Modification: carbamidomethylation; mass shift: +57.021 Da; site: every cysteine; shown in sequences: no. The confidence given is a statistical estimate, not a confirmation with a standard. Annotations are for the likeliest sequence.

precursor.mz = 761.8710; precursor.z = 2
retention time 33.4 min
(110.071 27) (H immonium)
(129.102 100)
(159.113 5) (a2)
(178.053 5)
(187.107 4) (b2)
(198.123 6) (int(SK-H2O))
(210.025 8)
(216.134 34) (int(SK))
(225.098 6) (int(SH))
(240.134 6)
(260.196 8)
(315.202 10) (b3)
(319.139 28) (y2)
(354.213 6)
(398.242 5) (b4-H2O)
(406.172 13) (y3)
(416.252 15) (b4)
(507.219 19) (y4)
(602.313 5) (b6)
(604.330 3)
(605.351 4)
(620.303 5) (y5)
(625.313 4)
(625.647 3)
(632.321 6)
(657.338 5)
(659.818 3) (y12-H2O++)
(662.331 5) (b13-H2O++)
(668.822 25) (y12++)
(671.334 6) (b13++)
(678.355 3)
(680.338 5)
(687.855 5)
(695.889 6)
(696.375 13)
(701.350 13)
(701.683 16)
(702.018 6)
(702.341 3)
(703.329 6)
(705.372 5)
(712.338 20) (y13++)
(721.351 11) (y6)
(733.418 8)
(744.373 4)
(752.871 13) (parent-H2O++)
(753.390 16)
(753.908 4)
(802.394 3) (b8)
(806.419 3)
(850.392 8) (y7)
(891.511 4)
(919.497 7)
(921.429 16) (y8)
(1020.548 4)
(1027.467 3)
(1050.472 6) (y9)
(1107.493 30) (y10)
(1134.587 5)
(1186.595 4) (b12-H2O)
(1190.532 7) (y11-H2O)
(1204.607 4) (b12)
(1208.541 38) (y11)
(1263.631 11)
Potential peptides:
1. VSKTGEAETITSHY, probability 99%
Chemical formula: C65H103N17O25
Theoretical neutral mass: 1521.7311 Da
Precursor error: -2.4 ppm
Organism: Homo sapiens
Peptide ends: one end was not made by the enzyme
Order taken from the database: none

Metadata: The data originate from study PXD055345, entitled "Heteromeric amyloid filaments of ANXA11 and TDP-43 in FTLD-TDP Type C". Material from Homo sapiens was analysed. Experimental condition: material: prefrontal cortex, sarkosyl-insoluble filament extract; clinical group: FTLD-TDP type C; extract: sarkosyl-insoluble, chymotrypsin digest; fraction: 2. Peptides were generated by digestion with chymotrypsin. Run on Q Exactive Plus, fragmented with HCD.